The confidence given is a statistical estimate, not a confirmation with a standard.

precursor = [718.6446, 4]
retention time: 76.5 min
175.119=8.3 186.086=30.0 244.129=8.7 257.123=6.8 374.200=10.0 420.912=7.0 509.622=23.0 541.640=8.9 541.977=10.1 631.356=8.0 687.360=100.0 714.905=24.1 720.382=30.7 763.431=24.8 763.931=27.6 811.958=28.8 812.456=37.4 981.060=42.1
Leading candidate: ANAPSAAEAKPVAAPPPAPSVAAAPPAARPR
ID confidence: strong
Molecular formula: C127H207N39O37; Monoisotopic mass: 2870.5515 Da; Explained intensity: 59%; Cleavages seen: 8 of 30; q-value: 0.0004; From protein: Zinc finger/thioredoxin putative domain-containing protein (PA4851, Q9HUW2); Residues: 52-82; Precursor neutral mass: 2870.549 Da; Order not shown by the fragments: A1-N2, P4-K10, P11-A14, P17-A18, P19-P30
Fragment assignments:
- 175.119: y1
- 186.086: b2
- 257.123: b3
- 420.912: y13^3+
- 541.640: y17^3+
- 541.977: y17^3+ isotope
- 714.905: y15^2+
- 763.431: y16^2+
- 763.931: y16^2+ isotope
- 811.958: y17^2+
- 812.456: y17^2+ isotope
- 981.060: y21^2+

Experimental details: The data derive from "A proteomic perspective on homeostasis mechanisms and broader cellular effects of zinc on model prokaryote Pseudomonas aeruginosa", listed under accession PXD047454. The biological source of the sample is Pseudomonas aeruginosa PAO1. The sample: material: cells; medium: M9 minimal medium; time: 16 h (mid-log phase). Proteolytic enzyme: trypsin. Note that the instrument was Q Exactive.